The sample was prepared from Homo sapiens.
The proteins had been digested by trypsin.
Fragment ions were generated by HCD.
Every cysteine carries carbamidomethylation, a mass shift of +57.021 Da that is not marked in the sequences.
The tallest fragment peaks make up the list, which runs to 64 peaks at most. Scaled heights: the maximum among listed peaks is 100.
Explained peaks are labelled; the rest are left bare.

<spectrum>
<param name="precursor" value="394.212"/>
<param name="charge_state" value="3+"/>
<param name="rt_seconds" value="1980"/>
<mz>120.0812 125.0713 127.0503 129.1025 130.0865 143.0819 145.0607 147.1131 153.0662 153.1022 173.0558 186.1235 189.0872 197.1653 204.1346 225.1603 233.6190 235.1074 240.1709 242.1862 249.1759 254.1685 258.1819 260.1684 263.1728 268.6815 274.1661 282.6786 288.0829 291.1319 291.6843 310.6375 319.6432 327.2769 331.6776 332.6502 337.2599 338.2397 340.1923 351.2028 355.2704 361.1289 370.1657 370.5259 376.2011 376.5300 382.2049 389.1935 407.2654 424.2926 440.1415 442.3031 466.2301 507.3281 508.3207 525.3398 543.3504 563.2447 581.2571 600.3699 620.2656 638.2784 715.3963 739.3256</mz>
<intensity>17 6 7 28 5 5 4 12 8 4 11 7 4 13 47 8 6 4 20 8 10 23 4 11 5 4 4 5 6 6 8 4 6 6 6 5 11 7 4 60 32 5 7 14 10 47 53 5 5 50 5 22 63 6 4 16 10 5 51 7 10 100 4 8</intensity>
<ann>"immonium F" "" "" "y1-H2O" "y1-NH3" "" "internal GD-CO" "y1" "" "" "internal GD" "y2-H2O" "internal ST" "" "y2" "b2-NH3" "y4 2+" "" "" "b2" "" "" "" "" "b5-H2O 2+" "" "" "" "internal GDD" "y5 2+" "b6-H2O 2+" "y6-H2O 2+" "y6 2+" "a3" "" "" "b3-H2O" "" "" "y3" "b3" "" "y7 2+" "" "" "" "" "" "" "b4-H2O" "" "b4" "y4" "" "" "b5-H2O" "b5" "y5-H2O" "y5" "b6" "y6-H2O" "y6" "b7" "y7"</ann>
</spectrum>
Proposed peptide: KLLSTGDDFGK
P(correct): 99%
PTMs: none
Elemental formula: C52H85N13O18
Cleavages seen: 9 of 10
Neutral mass: 1179.614 Da
Order not shown by the fragments: K1-L2